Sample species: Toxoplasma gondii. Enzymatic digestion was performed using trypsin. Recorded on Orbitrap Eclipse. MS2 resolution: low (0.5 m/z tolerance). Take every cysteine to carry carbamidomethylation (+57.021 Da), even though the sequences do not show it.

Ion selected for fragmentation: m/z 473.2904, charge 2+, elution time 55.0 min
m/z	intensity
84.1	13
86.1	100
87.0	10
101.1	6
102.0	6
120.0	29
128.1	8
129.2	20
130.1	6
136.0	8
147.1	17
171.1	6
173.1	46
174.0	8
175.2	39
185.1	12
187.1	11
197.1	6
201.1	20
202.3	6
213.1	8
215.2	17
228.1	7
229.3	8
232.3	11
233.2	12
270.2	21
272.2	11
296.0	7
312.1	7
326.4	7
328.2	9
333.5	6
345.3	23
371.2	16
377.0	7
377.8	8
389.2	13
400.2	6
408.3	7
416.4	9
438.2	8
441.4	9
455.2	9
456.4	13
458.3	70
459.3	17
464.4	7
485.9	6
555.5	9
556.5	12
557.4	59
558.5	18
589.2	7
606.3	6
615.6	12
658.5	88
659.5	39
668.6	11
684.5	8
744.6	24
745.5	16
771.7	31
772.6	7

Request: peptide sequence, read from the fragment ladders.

In neutral form, the 2+ precursor at m/z 473.2904 has a mass of 944.566 Da.

From the C-terminus, the y series, with water plus one proton (19.018) as its origin:
y2 232.3: +213.3 = a mass that would fit G + R, or N + V
y3 345.3: +113.0 = L/I
y4 458.3: +113.0 = L/I
y5 557.4: +99.1 = V
y6 658.5: +101.1 = T
y7 771.7: +113.2 = L/I
MH+ - last y ion: 173.9 = a gap consistent with S + S

That gives {173.9}LTVLL{213.3}; these steps do not settle the rest. Leu and Ile weigh the same, so both are written L.

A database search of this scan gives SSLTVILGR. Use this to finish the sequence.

173.9 = SS (calculated 174.064)
213.3 = GR (calculated 213.123)
The peptide's calculated mass is 944.565 Da.

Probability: 99%
Annotated peaks:
| m/z | ion |
|---|---|
| 86.1 | Imm-L/I |
| 658.5 | y6 |
| 458.3 | y4 |
| 557.4 | y5 |
| 175.2 | y1 or b2 |
| 659.5 | y6 iso1 |
| 771.7 | y7 |
| 345.3 | y3 |
| 270.2 | b3-H2O |
| 558.5 | y5 iso1 |
| 459.3 | y4 iso1 |
| 147.1 | a2 |
| 215.2 | y2-NH3 |
| 371.2 | b4-H2O |
| 389.2 | b4 |
| 232.3 | y2 |
| 328.2 | y3-NH3 |
| 464.4 | precursor-H2O^2+ |
| 772.6 | y7 iso1 |